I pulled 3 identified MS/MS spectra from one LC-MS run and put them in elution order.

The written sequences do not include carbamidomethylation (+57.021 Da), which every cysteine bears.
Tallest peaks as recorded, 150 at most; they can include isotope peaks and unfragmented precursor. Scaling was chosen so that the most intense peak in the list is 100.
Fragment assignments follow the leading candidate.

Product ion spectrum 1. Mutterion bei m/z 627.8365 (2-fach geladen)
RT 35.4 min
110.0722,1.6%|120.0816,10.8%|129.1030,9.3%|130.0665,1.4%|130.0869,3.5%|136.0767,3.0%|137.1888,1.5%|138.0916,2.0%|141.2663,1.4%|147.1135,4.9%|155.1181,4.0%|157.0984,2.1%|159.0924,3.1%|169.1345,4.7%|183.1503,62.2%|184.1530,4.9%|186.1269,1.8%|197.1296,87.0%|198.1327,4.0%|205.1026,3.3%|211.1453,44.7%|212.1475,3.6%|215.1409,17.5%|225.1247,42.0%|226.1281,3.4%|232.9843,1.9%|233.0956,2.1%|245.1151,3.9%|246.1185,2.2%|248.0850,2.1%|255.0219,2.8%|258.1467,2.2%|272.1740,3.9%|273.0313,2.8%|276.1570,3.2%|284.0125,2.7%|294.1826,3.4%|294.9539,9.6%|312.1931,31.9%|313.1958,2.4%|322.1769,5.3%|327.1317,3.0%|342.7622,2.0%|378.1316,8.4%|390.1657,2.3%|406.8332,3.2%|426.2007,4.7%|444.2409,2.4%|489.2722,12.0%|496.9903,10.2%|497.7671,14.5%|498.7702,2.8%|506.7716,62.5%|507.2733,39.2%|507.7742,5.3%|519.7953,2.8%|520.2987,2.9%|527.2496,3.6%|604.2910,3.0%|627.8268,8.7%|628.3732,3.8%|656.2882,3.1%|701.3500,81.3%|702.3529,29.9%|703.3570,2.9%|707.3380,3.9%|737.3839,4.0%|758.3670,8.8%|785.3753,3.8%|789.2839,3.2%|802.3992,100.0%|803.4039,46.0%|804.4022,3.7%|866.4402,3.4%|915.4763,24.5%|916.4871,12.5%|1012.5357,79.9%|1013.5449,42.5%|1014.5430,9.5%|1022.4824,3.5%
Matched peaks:
mz,ion
802.40,y7
197.13,int VP
701.35,y6
1012.54,y9
506.77,y9++
183.15,int PI-CO
803.40,y7 iso1
211.15,int PI
1013.54,y9 iso1
225.12,b2-H2O
507.27,y9++ iso1
312.19,a3
702.35,y6 iso1
915.48,y8
215.14,a2
497.77,y9-H2O++
916.49,y8 iso1
489.27,y4
1014.54,y9 iso2
129.10,y1-H2O
322.18,b3-H2O
507.77,y9++ iso2
184.15,int PI-CO iso1
147.11,y1
426.20,int PDNV
169.13,int VP-CO
198.13,int VP iso1
785.38,y7-NH3
804.40,y7 iso2
212.15,int PI iso1
130.09,y1-NH3
226.13,b2-H2O iso1
276.16,y2
327.13,int PDN
604.29,y5
703.36,y6 iso2
313.20,a3 iso1
258.15,y2-H2O
Candidates, best first:
  [Acetyl]-TVPITPDNVEK (99%)
Formula: C55H91N13O20; Explained intensity: 85%; Taxon: Homo sapiens

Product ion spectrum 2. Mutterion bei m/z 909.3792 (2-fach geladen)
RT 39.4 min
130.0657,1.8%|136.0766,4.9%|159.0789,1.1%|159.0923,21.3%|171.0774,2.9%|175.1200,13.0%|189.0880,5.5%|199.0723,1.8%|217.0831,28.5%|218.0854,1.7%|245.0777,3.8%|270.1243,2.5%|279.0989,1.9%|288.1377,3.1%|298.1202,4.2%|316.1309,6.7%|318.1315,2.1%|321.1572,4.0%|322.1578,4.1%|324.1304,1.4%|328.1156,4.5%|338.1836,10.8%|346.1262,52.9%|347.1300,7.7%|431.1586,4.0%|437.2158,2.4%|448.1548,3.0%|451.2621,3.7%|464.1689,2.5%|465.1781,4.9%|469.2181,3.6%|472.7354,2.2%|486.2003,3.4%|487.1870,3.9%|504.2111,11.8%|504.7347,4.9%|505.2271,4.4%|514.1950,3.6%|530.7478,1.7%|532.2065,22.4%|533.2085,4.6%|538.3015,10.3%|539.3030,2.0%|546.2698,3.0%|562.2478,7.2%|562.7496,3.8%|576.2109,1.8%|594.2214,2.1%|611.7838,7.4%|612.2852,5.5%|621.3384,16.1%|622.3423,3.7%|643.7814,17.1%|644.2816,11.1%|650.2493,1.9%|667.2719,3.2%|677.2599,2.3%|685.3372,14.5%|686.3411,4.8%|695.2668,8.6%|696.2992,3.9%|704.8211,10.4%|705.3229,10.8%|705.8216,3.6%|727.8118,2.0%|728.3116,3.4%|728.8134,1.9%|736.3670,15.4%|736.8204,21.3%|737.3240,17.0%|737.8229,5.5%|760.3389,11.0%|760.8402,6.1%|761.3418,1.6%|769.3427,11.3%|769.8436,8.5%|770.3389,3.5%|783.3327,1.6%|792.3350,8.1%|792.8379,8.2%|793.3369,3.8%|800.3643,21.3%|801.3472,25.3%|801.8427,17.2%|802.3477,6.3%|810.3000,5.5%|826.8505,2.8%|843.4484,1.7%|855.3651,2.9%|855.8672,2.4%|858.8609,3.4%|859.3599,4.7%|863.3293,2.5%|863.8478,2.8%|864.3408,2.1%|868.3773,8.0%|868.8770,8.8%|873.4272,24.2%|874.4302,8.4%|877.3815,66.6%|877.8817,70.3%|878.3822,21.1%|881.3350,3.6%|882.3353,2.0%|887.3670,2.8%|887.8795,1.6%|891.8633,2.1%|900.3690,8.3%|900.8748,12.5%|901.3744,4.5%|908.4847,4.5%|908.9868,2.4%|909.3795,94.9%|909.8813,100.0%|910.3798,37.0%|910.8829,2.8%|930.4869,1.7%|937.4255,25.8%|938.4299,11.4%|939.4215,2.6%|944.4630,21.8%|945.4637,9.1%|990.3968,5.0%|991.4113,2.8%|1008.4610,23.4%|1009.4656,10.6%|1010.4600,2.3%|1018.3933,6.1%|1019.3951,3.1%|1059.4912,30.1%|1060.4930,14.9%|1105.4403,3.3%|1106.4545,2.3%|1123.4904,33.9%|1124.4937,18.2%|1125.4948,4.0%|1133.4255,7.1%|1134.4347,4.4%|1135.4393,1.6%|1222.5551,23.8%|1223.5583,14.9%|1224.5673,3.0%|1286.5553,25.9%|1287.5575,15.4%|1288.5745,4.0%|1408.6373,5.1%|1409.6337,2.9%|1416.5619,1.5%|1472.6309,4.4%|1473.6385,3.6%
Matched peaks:
mz,ion
909.88,p++ iso1
909.38,p++
877.88,p-CH4SO++ iso1
877.38,p-CH4SO++
346.13,b3
910.38,p++ iso2
1123.49,y9
1059.49,y9-CH4SO
217.08,b2
1286.56,y10
937.43,y7
801.35,y12++
873.43,y7-CH4SO
1222.56,y10-CH4SO
1008.46,y8
532.21,b4
944.46,y8-CH4SO
736.82,y11++
159.09,imm(W)
800.36,y6
878.38,p-CH4SO++ iso2
1124.49,y9 iso1
801.84,y12++ iso1
643.78,y10++
737.32,y11++ iso1
621.34,y5-CH4SO
736.37,y6-CH4SO
1287.56,y10 iso1
1060.49,y9-CH4SO iso1
1223.56,y10-CH4SO iso1
685.34,y5
175.12,y1
900.87,p-NH3++
504.21,a4
938.43,y7 iso1
769.34,y12-CH4SO++
644.28,y10++ iso1
338.18,y2
705.32,y11-CH4SO++ iso1
1009.47,y8 iso1
704.82,y11-CH4SO++
538.30,y4
945.46,y8-CH4SO iso1
695.27,b5
769.84,y12-CH4SO++ iso1
874.43,y7-CH4SO iso1
900.37,p-H2O++
792.84,y12-H2O++ iso1
792.34,y12-H2O++
347.13,b3 iso1
611.78,y10-CH4SO++
562.25,y9++
1133.43,b9
316.13,int EW
802.35,y12++ iso2
1018.39,b8
810.30,b6
612.29,y10-CH4SO++ iso1
189.09,a2
737.82,y11++ iso2
1408.64,y11-CH4SO
990.40,a8
136.08,imm(Y)
465.18,int WYD
504.73,y8++
686.34,y5 iso1
859.36,y13++ iso1
533.21,b4 iso1
901.37,p-NH3++ iso1
328.12,b3-H2O
1472.63,y11
1134.43,b9 iso1
298.12,int EW-H2O
1125.49,y9 iso2
321.16,y2-NH3
431.16,int DEW
793.34,y12-H2O++ iso2
245.08,int DE
562.75,y9++ iso1
622.34,y5-CH4SO iso1
514.20,b4-H2O
881.34,b7
469.22,y7++
705.82,y11-CH4SO++ iso2
1473.64,y11 iso1
770.34,y12-CH4SO++ iso2
728.31,y11-NH3++
858.86,y13++
667.27,a5
1019.40,b8 iso1
288.14,int EW-CO
1224.57,y10-CH4SO iso2
1409.63,y11-CH4SO iso1
910.88,p++ iso3
863.33,b7-H2O
437.22,y7-CH4SO++
677.26,b5-H2O
1010.46,y8 iso2
472.74,y8-CH4SO++
594.22,int DEWY
318.13,a3
539.30,y4 iso1
727.81,y11-H2O++
882.34,b7 iso1
728.81,y11-NH3++ iso1
279.10,int YD
199.07,b2-H2O
218.09,b2 iso1
783.33,y6-NH3
1135.44,b9 iso2
324.13,int DAH
Candidates, best first:
  TDEWYDAHDM[Oxidation]SIYR (99%)
Formula: C79H108N20O28S; Explained intensity: 92%; Taxon: Homo sapiens

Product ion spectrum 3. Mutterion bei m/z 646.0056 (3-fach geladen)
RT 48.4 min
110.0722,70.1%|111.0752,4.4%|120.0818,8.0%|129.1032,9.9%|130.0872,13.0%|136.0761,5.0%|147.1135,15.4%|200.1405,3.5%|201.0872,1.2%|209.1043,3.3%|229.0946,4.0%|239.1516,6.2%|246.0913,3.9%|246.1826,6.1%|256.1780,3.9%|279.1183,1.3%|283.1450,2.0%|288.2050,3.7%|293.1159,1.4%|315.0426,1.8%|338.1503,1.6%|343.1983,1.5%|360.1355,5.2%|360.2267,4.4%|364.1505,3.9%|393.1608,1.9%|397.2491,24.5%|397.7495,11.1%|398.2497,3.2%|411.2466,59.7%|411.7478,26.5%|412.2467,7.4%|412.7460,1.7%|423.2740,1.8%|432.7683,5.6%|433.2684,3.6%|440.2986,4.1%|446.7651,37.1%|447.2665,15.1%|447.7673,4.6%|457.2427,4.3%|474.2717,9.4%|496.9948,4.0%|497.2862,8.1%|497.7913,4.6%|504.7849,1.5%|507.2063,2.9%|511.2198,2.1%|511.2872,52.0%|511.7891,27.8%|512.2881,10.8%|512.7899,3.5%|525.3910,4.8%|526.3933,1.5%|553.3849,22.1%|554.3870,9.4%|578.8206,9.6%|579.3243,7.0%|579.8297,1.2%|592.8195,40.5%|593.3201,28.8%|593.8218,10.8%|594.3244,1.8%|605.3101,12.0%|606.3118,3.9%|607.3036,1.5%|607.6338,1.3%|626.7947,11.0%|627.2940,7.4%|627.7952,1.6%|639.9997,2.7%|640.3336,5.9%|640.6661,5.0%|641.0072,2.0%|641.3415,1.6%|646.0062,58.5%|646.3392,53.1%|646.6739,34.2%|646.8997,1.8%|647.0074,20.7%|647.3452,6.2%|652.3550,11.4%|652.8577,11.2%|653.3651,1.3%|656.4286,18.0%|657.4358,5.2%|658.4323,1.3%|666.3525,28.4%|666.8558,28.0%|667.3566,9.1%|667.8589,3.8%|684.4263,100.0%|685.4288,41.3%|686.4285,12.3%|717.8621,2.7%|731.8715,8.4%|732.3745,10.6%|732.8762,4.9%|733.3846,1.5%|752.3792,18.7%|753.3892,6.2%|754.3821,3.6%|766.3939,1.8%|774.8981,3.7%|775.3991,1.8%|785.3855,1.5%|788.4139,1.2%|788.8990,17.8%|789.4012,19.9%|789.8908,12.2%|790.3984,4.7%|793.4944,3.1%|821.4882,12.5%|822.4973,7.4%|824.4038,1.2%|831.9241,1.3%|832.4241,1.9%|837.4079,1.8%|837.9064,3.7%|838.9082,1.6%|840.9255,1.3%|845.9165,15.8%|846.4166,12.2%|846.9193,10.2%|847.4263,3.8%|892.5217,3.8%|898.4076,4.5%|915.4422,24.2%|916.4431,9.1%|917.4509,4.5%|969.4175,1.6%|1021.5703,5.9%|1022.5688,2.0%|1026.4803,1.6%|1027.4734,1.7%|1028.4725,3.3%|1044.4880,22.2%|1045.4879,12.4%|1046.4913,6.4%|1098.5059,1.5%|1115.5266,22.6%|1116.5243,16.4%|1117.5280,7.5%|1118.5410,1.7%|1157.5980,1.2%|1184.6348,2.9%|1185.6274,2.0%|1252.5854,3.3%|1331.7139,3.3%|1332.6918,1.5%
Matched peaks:
mz,ion
684.43,b6
110.07,imm(H)
411.25,b7++
646.01,p+++
646.34,p+++ iso1
511.29,b9++
685.43,b6 iso1
592.82,b10++
446.77,b8++
646.67,p+++ iso2
593.32,b10++ iso1
666.35,b11++
666.86,b11++ iso1
511.79,b9++ iso1
411.75,b7++ iso1
915.44,y7
1115.53,y9
1044.49,y8
553.38,b5
647.01,p+++ iso3
789.40,b13++ iso1
752.38,y6
656.43,a6
788.90,b13++
1116.52,y9 iso1
845.92,b14++
147.11,y1
447.27,b8++ iso1
130.09,y1-NH3
821.49,b7
1045.49,y8 iso1
686.43,b6 iso2
846.42,b14++ iso1
605.31,y5
626.79,y10++
512.29,b9++ iso2
593.82,b10++ iso2
732.37,b12++ iso1
846.92,b14++ iso2
129.10,y1-H2O
554.39,b5 iso1
474.27,y4
916.44,y7 iso1
667.36,b11++ iso2
731.87,b12++
120.08,imm(F)
1117.53,y9 iso2
822.50,b7 iso1
412.25,b7++ iso2
627.29,y10++ iso1
1046.49,y8 iso2
239.15,b2-NH3
753.39,y6 iso1
246.18,y2
640.33,p-NH3+++
1021.57,b9
360.14,int MNN
657.44,a6 iso1
640.67,p-NH3+++ iso1
136.08,imm(Y)
732.88,b12++ iso2
525.39,a5
447.77,b8++ iso2
898.41,y7-NH3
917.45,y7 iso2
111.08,imm(H) iso1
360.23,y3
457.24,y4-NH3
440.30,b4
229.09,int NN
256.18,b2
606.31,y5 iso1
246.09,int MN
364.15,int AEY
667.86,b11++ iso3
892.52,b8
847.43,b14++ iso3
512.79,b9++ iso3
1331.71,b11
209.10,int HA
1252.59,y10
793.49,a7
1184.63,b10
507.21,int FMNN
640.00,p-H2O+++
511.22,int AEYF
1022.57,b9 iso1
832.42,y14-H2O++ iso1
393.16,int FMN
423.27,b4-NH3
837.41,b14-NH3++
594.32,b10++ iso3
1118.54,y9 iso3
412.75,b7++ iso3
627.80,y10++ iso2
338.15,int HAE
1026.48,y8-H2O
526.39,a5 iso1
1098.51,y9-NH3
733.38,b12++ iso3
343.20,y3-NH3
293.12,int EY
840.93,y14++
279.12,int FM
831.92,y14-H2O++
201.09,int AE
Candidates, best first:
  VRLALMHAEYFMNNVK (99%)
Formula: C87H138N24O22S2; Explained intensity: 88%; Taxon: Homo sapiens

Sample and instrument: The sample was prepared from Homo sapiens. Proteins were proteolysed with trypsin. Fragmentation mode: HCD.